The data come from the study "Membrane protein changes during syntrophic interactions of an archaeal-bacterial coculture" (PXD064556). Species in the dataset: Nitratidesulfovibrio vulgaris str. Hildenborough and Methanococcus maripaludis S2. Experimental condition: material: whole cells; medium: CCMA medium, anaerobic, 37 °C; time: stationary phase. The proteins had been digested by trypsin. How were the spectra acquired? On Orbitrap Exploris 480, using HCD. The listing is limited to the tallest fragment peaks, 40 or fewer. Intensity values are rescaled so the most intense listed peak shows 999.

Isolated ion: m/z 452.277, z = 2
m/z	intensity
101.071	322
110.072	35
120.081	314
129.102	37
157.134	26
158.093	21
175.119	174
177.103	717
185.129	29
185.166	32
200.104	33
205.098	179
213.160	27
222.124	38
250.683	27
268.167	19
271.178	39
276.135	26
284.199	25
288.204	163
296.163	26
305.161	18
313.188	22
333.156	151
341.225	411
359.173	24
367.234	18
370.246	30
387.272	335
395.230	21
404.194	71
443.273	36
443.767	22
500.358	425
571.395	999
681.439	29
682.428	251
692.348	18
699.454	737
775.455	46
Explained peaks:
175.12  y1
288.20  y2
387.27  y3
500.36  y4
250.68  y4(2+)
571.40  y5
699.45  y6
205.10  b2
333.16  b3
404.19  b4
158.09  y1-NH3
271.18  y2-NH3
370.25  y3-NH3
682.43  y6-NH3
177.10  a2
305.16  a3
443.27  prec-H2O(2+)
443.77  prec-NH3(2+)
157.13  AI-CO internal
185.13  AI internal
185.17  IV-CO internal
200.10  QA internal
213.16  IV internal
276.14  FQ internal
284.20  AIV internal
313.19  QAI internal
101.07  imm Q
120.08  imm F
Potential peptides:
#1 GFQAIVIR (confidence 99%)
Mods: none | Elemental formula: C42H70N12O10 | Matched intensity: 88% | Bond coverage: 6 of 7 | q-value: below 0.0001 | Protein: DNA gyrase subunit A (gyrA, Q72G56) | Residues: 269-276 | Measured neutral mass: 902.539 Da | Residues whose order the peaks leave open: G1-F2